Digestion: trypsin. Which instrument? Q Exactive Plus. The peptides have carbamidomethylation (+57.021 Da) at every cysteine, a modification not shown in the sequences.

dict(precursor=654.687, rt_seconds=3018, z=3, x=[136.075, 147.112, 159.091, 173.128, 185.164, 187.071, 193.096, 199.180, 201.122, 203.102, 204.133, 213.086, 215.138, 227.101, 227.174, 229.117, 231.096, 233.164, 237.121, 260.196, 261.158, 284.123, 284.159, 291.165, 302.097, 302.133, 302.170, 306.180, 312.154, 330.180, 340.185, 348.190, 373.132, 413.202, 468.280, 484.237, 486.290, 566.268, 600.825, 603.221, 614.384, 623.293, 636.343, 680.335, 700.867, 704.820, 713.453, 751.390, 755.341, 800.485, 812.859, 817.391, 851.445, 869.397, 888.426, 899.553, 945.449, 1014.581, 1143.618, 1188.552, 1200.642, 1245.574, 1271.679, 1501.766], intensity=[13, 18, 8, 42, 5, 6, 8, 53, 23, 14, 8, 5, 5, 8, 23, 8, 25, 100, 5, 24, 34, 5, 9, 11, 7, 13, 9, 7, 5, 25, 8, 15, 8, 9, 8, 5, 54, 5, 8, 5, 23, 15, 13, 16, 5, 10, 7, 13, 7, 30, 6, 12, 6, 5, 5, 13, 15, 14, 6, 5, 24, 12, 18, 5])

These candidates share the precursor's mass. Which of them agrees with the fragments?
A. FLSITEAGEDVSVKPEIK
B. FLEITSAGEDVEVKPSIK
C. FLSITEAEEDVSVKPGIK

A. Matched ions (b and y): 19 for A, 12 for B and 12 for C.

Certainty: confident, 99%
Interpreted peaks:
147.11 y1+
173.13 int LS-CO
187.07 int GE
201.12 int LS
203.10 int TE-CO
213.09 int TE-H2O
215.14 int IT
227.10 int PE
231.10 int TE
233.16 a2+
260.20 y2+
261.16 b2+
284.12 int TEA-H2O
284.16 int SIT-H2O
302.10 int GED
302.13 int TEA
302.17 int SIT
330.18 b3-H2O+
340.19 int PEI
348.19 b3+
373.13 int AGED
468.28 y4-H2O+
486.29 y4+
600.83 y11++
614.38 y5+
636.34 y12++
700.87 y13++
713.45 y6+
751.39 y14++
800.49 y7+
851.45 y16++
899.55 y8+
1014.58 y9+
1143.62 y10+
1200.64 y11+
1271.68 y12+
1501.77 y14+
Probable second peptide in the scan: IIIDTYGGWGAHGGGAFSGK, 3+, precursor 655.33. Ions: y2+ 204.13, b2+ 227.17, y3+ 291.17, y8+ 680.34, y9+ 817.39, y10+ 888.43, y11+ 945.45, y13+ 1188.55, y14+ 1245.57